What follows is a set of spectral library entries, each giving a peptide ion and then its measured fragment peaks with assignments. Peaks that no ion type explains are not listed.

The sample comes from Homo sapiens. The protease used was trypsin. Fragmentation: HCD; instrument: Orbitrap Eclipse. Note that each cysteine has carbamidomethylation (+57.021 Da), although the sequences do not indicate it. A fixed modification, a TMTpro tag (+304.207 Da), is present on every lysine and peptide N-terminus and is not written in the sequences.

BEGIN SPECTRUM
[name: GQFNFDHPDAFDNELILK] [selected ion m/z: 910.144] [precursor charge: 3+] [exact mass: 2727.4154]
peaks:
(110.071 408) Imm-H
(120.080 263) Imm-F
(284.122 277) internal PDA
(305.213 298) whole tag
(451.319 740) y_1+
(490.293 376) b_2+
(546.217 187) internal PDAFD
(564.402 965) y_2+
(575.782 301) b_7++
(677.485 424) y_3+
(681.821 400) b_9++
(717.337 218) b_10++
(751.404 214) b_4+
(790.573 242) y_4+
(848.385 244) b_12++
(898.469 211) b_5+
(969.931 252) b_14++
(970.431 346) b_14++ 13C
(1013.497 999) b_6+
(1033.652 170) y_6+
(1122.563 242) a_7+
(1150.563 262) b_7+
END SPECTRUM
Confidence in the match: very strong, 99%

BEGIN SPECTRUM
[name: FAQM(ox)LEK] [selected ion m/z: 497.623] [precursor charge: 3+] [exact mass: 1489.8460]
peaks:
(120.081 26) Imm-F
(200.103 38) internal AQ
(281.680 33) y_2-H2O++
(305.214 245) whole tag
(424.288 188) a_1+
(451.320 739) y_1+
(452.283 993) b_1+
(495.325 92) a_2+
(523.320 992) b_2+
(562.352 183) y_2-H2O+
(580.362 587) y_2+
(623.383 143) a_3+
(634.352 49) b_3-NH3+
(651.378 999) b_3+
(693.446 239) y_3+
(734.415 77) b_4-CH4SO+
(776.483 38) y_4-CH4SO+
(781.386 40) b_4-NH3+
(798.413 135) b_4+
END SPECTRUM
Confidence in the match: very strong, 99%

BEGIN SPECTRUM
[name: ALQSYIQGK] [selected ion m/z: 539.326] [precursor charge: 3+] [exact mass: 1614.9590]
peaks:
(136.075 705) Imm-Y
(226.163 65) y_1++
(242.149 63) internal LQ
(254.673 95) y_2++
(305.213 161) whole tag
(310.189 95) y_3-NH3++
(376.250 311) b_1+
(451.318 359) y_1+
(489.334 408) b_2+
(508.339 999) y_2+
(617.392 377) b_3+
(619.371 197) y_3-NH3+
(636.397 393) y_3+
(686.413 551) b_4-H2O+
(704.424 636) b_4+
(749.482 72) y_4+
(839.491 153) a_5+
(849.475 154) b_5-H2O+
(867.486 288) b_5+
(980.570 85) b_6+
END SPECTRUM
Confidence in the match: very strong, 99%

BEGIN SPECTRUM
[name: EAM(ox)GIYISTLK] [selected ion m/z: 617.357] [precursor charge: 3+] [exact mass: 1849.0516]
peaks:
(136.075 610) Imm-Y
(249.159 183) internal IY-CO
(277.154 50) internal IY
(305.214 192) whole tag
(406.261 138) a_1+
(434.256 155) b_1+
(451.319 999) y_1+
(505.293 330) b_2+
(564.403 357) y_2+
(588.330 58) b_3-CH4SO+
(645.352 209) b_4-CH4SO+
(652.328 268) b_3+
(665.451 181) y_3+
(709.350 970) b_4+
(752.482 392) y_4+
(758.436 176) b_5-CH4SO+
(794.439 199) a_5+
(822.434 724) b_5+
(865.566 72) y_5+
(921.498 111) b_6-CH4SO+
(957.501 66) a_6+
(985.497 357) b_6+
END SPECTRUM
Confidence in the match: very strong, 99%

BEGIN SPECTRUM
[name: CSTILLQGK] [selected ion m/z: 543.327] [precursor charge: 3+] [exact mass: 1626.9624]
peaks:
(199.180 93) internal IL-CO
(226.163 79) y_1++
(227.175 37) internal IL
(242.150 58) internal LQ
(254.674 105) y_2++
(305.214 155) whole tag
(310.190 49) y_3-NH3++
(437.250 31) a_1+
(451.320 278) y_1+
(465.245 204) b_1+
(508.341 953) y_2+
(534.267 66) b_2-H2O+
(552.277 145) b_2+
(618.388 57) y_3-H2O+
(619.373 286) y_3-NH3+
(625.329 118) a_3+
(635.314 519) b_3-H2O+
(636.400 355) y_3+
(653.324 954) b_3+
(738.414 197) a_4+
(748.398 172) b_4-H2O+
(749.483 149) y_4+
(766.408 999) b_4+
(851.497 43) a_5+
(879.492 485) b_5+
(992.575 43) b_6+
END SPECTRUM
Confidence in the match: very strong, 99%

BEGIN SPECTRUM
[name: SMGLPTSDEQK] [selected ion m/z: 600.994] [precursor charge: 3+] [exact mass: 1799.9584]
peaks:
(171.113 151) internal GL
(175.071 21) internal SD-CO
(181.097 87) internal PT-H2O
(185.056 16) internal SD-H2O
(199.108 108) internal PT
(203.066 55) internal SD
(217.082 31) internal DE-CO
(226.164 24) y_1++
(245.077 47) internal DE
(268.129 76) internal PTS-H2O
(281.680 70) y_2-NH3++
(286.104 23) internal TSD-H2O
(286.140 20) internal PTS
(304.114 21) internal TSD
(305.215 117) whole tag
(314.098 29) internal SDE-H2O
(332.109 32) internal SDE
(364.252 18) a_1+
(392.247 145) b_1+
(401.167 180) internal PTSD
(451.320 628) y_1+
(495.292 34) a_2+
(505.277 24) b_2-H2O+
(523.287 143) b_2+
(530.210 39) internal PTSDE
(552.314 35) a_3+
(554.794 29) y_7++
(561.368 36) y_2-H2O+
(562.298 25) b_3-H2O+
(562.352 182) y_2-NH3+
(579.379 247) y_2+
(580.308 999) b_3+
(658.268 16) internal PTSDEQ
(665.397 523) a_4+
(675.382 19) b_4-H2O+
(690.410 78) y_3-H2O+
(693.392 978) b_4+
(708.421 109) y_3+
(823.448 91) y_4+
(891.492 37) b_6+
(892.471 21) y_5-H2O+
(910.479 102) y_5+
(1011.526 45) y_6+
(1093.550 30) b_8+
END SPECTRUM
Confidence in the match: very strong, 99%